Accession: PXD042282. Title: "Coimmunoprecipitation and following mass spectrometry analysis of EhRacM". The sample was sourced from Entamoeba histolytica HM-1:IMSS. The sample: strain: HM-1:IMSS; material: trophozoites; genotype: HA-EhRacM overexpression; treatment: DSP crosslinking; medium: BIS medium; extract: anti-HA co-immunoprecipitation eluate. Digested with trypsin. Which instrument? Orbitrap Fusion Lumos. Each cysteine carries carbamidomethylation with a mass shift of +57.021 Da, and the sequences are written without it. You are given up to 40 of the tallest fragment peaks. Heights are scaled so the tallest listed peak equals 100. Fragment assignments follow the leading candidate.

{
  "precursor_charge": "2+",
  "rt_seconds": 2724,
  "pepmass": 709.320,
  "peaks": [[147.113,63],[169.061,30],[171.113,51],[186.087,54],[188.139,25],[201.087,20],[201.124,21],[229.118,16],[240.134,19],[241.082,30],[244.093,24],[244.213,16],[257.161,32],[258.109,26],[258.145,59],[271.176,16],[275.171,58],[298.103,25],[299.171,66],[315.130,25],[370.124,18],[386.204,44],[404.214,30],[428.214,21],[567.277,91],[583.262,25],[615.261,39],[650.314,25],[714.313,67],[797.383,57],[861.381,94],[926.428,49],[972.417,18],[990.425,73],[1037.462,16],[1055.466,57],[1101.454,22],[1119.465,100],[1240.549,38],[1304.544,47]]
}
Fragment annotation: 1119.465 = y8, 861.381 = y6, 567.277 = y4, 990.425 = y7, 714.313 = y5, 299.171 = b3, 147.113 = y1, 258.145 = y2-NH3, 275.171 = y2, 797.383 = y6-CH4SO, 1055.466 = y8-CH4SO, 186.087 = GQ internal, 171.113 = b2, 926.428 = y7-CH4SO, 1304.544 = y10, 386.204 = y3-H2O, 615.261 = y9-H2O 2+, 1240.549 = y10-CH4SO, 257.161 = y2-H2O, 404.214 = y3, 258.109 = QE internal, 650.314 = y5-CH4SO, 315.130 = GQE internal, 1101.454 = y8-H2O, 428.214 = b4, 972.417 = y7-H2O, 271.176 = a3
Assignment: LGQEEFM[+15.9949]YEQK (prob. 99%)
PTMs: oxidation on M7 | Calculated monoisotopic mass: 1416.6231 Da | Intensity explained: 82% | Backbone bonds with an ion: 10 of 10 | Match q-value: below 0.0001 | Source protein: NAD-dependent epimerase/dehydratase domain-containing protein (EHI_098800, C4M882) | Observed mass: 1416.625 Da | Order not shown by the fragments: none